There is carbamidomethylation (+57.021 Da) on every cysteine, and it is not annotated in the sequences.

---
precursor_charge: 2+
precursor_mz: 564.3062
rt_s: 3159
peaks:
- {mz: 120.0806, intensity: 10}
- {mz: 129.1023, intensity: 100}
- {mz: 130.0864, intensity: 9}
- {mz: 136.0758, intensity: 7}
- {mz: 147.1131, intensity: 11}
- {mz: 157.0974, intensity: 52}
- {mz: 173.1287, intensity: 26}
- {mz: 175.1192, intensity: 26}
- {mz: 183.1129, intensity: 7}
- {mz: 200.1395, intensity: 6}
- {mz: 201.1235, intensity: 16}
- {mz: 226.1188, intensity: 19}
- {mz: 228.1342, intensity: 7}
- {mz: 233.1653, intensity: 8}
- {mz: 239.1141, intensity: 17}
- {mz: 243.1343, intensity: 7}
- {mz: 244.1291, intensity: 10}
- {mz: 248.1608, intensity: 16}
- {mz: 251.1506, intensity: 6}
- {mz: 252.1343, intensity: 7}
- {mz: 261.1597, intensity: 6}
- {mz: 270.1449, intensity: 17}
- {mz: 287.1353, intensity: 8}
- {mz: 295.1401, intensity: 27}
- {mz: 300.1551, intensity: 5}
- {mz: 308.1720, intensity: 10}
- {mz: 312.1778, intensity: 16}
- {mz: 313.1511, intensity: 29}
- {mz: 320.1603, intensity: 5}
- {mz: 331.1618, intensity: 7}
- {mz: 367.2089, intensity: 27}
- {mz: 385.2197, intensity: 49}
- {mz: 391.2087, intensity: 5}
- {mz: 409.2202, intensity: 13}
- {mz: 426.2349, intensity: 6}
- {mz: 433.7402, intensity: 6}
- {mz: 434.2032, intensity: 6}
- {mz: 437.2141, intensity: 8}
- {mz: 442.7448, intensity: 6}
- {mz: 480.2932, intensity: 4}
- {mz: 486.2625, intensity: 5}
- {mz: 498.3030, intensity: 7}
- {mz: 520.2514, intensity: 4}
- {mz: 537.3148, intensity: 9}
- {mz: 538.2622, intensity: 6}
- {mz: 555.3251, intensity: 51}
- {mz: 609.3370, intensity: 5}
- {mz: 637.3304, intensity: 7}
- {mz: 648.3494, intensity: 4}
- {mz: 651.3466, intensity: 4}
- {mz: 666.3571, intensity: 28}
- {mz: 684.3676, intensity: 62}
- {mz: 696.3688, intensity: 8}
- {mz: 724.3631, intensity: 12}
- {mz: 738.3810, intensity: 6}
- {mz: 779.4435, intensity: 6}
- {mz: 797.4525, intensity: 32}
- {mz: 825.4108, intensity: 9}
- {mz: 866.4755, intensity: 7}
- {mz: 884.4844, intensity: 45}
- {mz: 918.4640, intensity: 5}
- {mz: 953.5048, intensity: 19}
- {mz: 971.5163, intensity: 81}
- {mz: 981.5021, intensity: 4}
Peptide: (+43.01)-LSSLEGLHTK, probability 0.99
Chemical formula: C48H82N14O17
Mass error: -0.3 ppm
Bonds covered: 9 of 9
Protein match: Nischarin (NISCH, Q9Y2I1)
Observed mass: 1126.598 Da
Residues the ladder does not order: none
Assigned peaks: 129.1023 = a1 | 130.0864 = y1-17 | 147.1131 = y1 | 157.0974 = b1 | 173.1287 = SL-28 internal | 183.1129 = SL-18 internal | 201.1235 = SL internal | 226.1188 = b2-18 | 239.1141 = HT internal | 243.1343 = LE internal | 244.1291 = b2 | 248.1608 = y2 | 251.1506 = LH internal | 300.1551 = LEG internal | 308.1720 = GLH internal | 313.1511 = b3-18 | 331.1618 = b3 | 367.2089 = y3-18 | 385.2197 = y3 | 409.2202 = GLHT internal | 426.2349 = b4-18 | 433.7402 = y8-18^2+ | 437.2141 = EGLH internal | 442.7448 = y8^2+ | 480.2932 = y4-18 | 486.2625 = y9^2+ | 498.3030 = y4 | 537.3148 = y5-18 | 555.3251 = y5 | 666.3571 = y6-18 | 684.3676 = y6 | 779.4435 = y7-18 | 797.4525 = y7 | 866.4755 = y8-18 | 884.4844 = y8 | 953.5048 = y9-18 | 971.5163 = y9 | 981.5021 = b9

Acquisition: The sample material stems from Homo sapiens. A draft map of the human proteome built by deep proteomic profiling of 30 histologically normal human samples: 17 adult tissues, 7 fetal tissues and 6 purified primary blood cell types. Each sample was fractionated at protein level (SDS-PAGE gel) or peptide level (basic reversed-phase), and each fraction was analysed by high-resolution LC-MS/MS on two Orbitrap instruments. Recorded for this sample: clinical group: histologically normal; time: adult; material: CD4+ T cells; extract: basic reversed-phase peptide fractionation; method: basic reversed-phase fractionation, LTQ Orbitrap Elite; fraction: 08. Protease: trypsin. MS2 fragmentation method: HCD.